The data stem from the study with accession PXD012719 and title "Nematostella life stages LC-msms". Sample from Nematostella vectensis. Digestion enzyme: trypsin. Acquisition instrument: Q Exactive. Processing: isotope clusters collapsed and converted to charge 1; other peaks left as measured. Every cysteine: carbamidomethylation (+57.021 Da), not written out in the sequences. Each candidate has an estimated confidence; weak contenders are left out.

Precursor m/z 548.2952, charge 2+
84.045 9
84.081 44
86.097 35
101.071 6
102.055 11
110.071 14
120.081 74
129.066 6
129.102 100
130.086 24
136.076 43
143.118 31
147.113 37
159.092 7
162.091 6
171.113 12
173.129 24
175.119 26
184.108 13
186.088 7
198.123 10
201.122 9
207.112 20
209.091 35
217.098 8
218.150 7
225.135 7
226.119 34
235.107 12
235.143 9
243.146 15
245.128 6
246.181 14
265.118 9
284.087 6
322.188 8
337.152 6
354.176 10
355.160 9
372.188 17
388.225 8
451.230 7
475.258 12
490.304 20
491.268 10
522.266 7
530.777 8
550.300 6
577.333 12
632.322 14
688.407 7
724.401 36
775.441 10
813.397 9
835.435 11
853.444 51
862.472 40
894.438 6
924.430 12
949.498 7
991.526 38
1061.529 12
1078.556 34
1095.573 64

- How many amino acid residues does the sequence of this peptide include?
  Number of residues: 9.

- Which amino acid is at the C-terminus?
  The residue is lysine (K).

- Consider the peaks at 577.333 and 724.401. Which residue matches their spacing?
  It works out to 147.068, which fits phenylalanine (F) (residue mass 147.068).

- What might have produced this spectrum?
  NKEFSPFVK
Confidence: 0.99
Other contenders: nothing close

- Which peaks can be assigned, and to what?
  imm. E-H2O: 84.05
imm. K-NH3: 84.08
imm. E: 102.06
imm. F: 120.08
y1-H2O: 129.10
y1-NH3: 130.09
y1: 147.11
b2-H2O: 225.14
b2-NH3: 226.12
b2: 243.15
y2: 246.18
b3-H2O: 354.18
b3-NH3: 355.16
b3: 372.19
y4: 490.30
y8²⁺: 491.27
y5: 577.33
y6: 724.40
y7-H2O: 835.44
y7: 853.44

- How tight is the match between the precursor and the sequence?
  The deviation from the calculated m/z of 548.2953 is -0.2 ppm.

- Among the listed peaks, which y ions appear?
  y1, y2, y4, y5, y6, y7 and y8.